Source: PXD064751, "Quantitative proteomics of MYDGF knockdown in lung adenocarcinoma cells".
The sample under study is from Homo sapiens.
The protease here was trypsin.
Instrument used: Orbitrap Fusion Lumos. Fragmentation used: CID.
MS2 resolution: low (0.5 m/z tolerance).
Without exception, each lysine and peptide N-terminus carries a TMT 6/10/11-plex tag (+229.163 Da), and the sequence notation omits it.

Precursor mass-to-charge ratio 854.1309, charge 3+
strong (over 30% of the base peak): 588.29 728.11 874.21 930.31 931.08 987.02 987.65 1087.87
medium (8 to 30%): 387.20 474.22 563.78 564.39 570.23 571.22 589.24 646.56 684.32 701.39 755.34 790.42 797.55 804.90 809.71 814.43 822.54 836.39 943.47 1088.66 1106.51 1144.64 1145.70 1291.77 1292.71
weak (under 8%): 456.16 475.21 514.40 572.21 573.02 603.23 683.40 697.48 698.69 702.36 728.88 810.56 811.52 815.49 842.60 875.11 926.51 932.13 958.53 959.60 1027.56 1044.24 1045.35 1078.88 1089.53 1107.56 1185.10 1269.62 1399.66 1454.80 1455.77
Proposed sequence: LGLALNFSVFYYEILNSPDR [high]
PTMs: only the fixed ones; Monoisotopic mass: 2559.3576 Da; Share of listed intensity explained: 69%; Bond coverage: 12 of 19; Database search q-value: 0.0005; Protein match: 14-3-3 protein epsilon (YWHAE, P62258); Position in protein: 171-190; Taxon: Homo sapiens; Neutral mass: 2559.371 Da; Order taken from the database: L1-L5, S8-V9, P18-R20
Ion assignments:
- y3, 387.20
- y4-H2O, 456.16
- y4, 474.22
- y4 13C, 475.21
- y5-H2O, 570.23
- y5-NH3, 571.22
- y5-NH3 13C, 572.21
- y5, 588.29
- y5 13C, 589.24
- b10²⁺, 646.56
- y6-H2O, 683.40
- y6-NH3, 684.32
- b5, 697.48
- y6, 701.39
- y6 13C, 702.36
- b11²⁺, 728.11
- b12²⁺, 809.71
- b6, 811.52
- y7, 814.43
- y7 13C, 815.49
- b13²⁺, 874.21
- y8-NH3, 926.51
- b14²⁺, 930.31
- y8, 943.47
- b7, 958.53
- b15²⁺, 987.02
- b8-H2O, 1027.56
- b16²⁺, 1044.24
- b17²⁺, 1087.87
- y9, 1106.51
- y9 13C, 1107.56
- b9, 1144.64
- b9 13C, 1145.70
- y10, 1269.62
- b10, 1291.77
- b10 13C, 1292.71
- y11-NH3, 1399.66
- b11, 1454.80
- b11 13C, 1455.77